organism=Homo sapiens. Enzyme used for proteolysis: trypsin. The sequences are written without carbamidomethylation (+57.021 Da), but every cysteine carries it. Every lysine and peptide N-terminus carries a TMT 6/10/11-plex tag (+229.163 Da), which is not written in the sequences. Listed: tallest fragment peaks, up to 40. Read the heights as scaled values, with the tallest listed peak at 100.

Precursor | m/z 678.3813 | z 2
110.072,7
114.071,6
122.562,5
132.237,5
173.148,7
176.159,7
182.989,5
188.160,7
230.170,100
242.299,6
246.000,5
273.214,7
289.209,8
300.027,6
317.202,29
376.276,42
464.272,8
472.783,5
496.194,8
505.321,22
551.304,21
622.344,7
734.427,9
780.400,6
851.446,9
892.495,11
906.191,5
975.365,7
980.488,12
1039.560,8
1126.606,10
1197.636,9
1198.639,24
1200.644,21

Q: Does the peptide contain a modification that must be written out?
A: No, none.

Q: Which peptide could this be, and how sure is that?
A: SFSAGTAEK [almost certain, 99%]

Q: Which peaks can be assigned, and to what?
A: 230.170 -> cleaved tag, 376.276 -> y1, 317.202 -> b1, 505.321 -> y2, 551.304 -> b3, 980.488 -> b8, 892.495 -> y7, 734.427 -> y5, 851.446 -> b7, 1039.560 -> y8, 289.209 -> a1, 464.272 -> b2, 622.344 -> b4

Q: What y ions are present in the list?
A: y1, y2, y5, y7 and y8.

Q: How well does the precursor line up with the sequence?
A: m/z (calc) = 678.3822; error = -1.3 ppm.